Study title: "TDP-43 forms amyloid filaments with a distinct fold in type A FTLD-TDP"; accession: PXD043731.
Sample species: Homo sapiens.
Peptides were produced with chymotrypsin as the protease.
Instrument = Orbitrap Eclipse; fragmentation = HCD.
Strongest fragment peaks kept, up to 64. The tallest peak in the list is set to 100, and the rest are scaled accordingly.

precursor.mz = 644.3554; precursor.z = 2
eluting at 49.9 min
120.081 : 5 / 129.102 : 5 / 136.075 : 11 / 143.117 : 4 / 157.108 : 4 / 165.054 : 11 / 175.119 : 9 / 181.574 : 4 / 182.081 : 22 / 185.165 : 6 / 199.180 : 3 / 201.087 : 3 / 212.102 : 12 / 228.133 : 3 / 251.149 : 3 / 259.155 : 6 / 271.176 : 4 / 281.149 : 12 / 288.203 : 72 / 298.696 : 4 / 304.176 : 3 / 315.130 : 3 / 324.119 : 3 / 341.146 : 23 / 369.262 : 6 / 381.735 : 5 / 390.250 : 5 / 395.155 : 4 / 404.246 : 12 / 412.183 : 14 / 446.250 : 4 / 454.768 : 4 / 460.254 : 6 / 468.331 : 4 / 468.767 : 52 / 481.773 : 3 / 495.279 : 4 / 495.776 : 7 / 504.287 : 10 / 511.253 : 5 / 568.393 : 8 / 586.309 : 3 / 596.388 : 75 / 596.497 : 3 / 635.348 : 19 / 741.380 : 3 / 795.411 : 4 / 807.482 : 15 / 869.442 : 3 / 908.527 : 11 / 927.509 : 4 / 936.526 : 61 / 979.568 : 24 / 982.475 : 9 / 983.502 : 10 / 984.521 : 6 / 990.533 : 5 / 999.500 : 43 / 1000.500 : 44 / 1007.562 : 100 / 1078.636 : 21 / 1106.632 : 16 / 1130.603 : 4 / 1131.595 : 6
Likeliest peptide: VIRVQPNEAVY
How sure: 99%
Modifications: none | Formula: C58H94N16O17 | Calculated monoisotopic mass: 1286.6983 Da | Precursor mass error: -1.6 ppm | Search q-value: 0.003 | Taxon: Homo sapiens | Order not shown by the fragments: V1-R3, P6-N7
Ions assigned:
immonium Y 136.075
y1 182.081
a2 185.165
internal EA 201.087
internal PN 212.102
internal VQ 228.133
y2 281.149
b5 2+ 298.696
internal NEA 315.130
internal PNE 341.146
b3 369.262
b7 2+ 404.246
internal PNEA 412.183
b8-NH3 2+ 460.254
b4 468.331
b8 2+ 468.767
b9-H2O 2+ 495.279
b9-NH3 2+ 495.776
b9 2+ 504.287
internal PNEAV 511.253
a5 568.393
y10-NH3 2+ 586.309
b5 596.388
p-H2O 2+ 635.348
b7 807.482
a8 908.527
b8 936.526
a9 979.568
b9-NH3 990.533
b9 1007.562
a10 1078.636
b10 1106.632